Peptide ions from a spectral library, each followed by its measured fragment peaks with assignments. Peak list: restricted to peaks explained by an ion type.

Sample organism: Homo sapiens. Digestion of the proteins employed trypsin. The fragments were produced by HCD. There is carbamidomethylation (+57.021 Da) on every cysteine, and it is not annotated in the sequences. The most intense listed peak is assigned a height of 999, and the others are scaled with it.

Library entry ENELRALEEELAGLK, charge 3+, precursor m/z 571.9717
102.055 <999> a1+
129.066 <196> int. AG
129.102 <113> y1-H2O+
147.113 <296> y1+
216.100 <175> a2+
226.083 <305> b2-H2O+
244.094 <155> b2+
259.094 <178> int. EE
312.661 <322> b5-H2O++
314.171 <100> int. ALE
317.221 <324> y3+
355.128 <98> b3-H2O+
388.254 <561> y4+
501.342 <498> y5+
607.297 <169> b10++
612.382 <99> y6-H2O+
614.846 <463> y11++
630.390 <296> y6+
671.389 <482> y12++
735.912 <868> y13++
759.423 <495> y7+
784.433 <105> y14-NH3++
792.931 <502> y14++
888.464 <529> y8+
Chance of being right: 99%

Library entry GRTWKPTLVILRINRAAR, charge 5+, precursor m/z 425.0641
159.092 <59> W immonium
171.113 <92> int. PT-CO
175.119 <45> y1+
181.097 <51> int. PT-H2O
187.144 <103> int. TL-CO
197.103 <100> b2-NH3+
199.108 <72> int. PT
214.130 <78> b2+
215.140 <44> int. TL
271.151 <31> int. NR
287.183 <69> a3+
298.152 <50> b3-NH3+
315.178 <161> b3+
317.193 <26> y3+
363.706 <33> b6++
394.591 <64> y10+++
421.461 <42> precursor-H2O^5
421.661 <143> precursor-NH3^5
421.861 <107> precursor-NH3^5 iso1
422.060 <36> precursor-NH3^5 iso2
432.286 <214> y11+++
465.969 <477> y12+++
473.262 <288> a4+
476.793 <84> y8-NH3++
483.247 <25> b4-H2O+
498.320 <999> y13+++
501.257 <350> b4+
533.337 <119> y9-NH3++
541.851 <62> y9++
582.870 <138> y10-NH3++
591.384 <96> y10++
629.352 <278> b5+
639.411 <95> y11-NH3++
647.925 <127> y11++
689.938 <140> y12-NH3++
698.449 <153> y12++
Chance of being right: 99%

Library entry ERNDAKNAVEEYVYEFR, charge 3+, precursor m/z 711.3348
120.081 <157> F immonium
136.076 <604> Y immonium
158.094 <999> y1-NH3+
175.120 <916> y1+
226.120 <372> y3++
285.157 <929> int. NAV
305.163 <149> y2-NH3+
322.189 <978> y2+
451.231 <202> y3+
614.297 <819> y4+
714.364 <497> b6+
876.424 <491> y6+
1005.482 <156> y7+
1134.509 <203> y8+
Chance of being right: 90%